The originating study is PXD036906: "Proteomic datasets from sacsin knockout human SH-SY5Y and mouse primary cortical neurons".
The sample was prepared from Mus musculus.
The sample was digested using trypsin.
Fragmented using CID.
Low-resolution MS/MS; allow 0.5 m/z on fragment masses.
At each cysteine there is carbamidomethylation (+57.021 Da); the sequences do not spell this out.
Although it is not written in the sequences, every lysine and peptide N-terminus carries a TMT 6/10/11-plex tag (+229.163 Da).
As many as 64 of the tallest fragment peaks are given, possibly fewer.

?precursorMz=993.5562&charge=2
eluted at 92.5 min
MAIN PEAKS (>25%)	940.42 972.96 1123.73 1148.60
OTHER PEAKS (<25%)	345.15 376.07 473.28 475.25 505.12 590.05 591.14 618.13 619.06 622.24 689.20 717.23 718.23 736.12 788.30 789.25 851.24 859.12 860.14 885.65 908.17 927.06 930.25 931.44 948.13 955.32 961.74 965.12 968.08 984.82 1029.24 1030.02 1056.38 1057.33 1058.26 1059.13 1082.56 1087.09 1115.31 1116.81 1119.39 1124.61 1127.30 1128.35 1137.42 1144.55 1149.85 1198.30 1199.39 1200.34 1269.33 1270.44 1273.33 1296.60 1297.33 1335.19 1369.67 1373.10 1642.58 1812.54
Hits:
1) DCLVAAAPYGGPIALLR: very likely, 90%
Mods: only the fixed ones | Bonds covered: 7 of 16 | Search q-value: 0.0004 | Protein match: Vacuolar protein sorting-associated protein 16 homolog (Vps16, Q920Q4) | Position in protein: 35-51 | Residues whose order the peaks leave open: P8-R17
Fragment annotation: 1056.38 -> y10, 930.25 -> b7, 717.23 -> b4, 859.12 -> b6, 788.30 -> b5, 618.13 -> b3, 1127.30 -> y11, 1269.33 -> y13, 1198.30 -> y12, 718.23 -> b4 13C, 345.15 -> b1, 505.12 -> b2, 619.06 -> b3 13C, 590.05 -> a3, 689.20 -> a4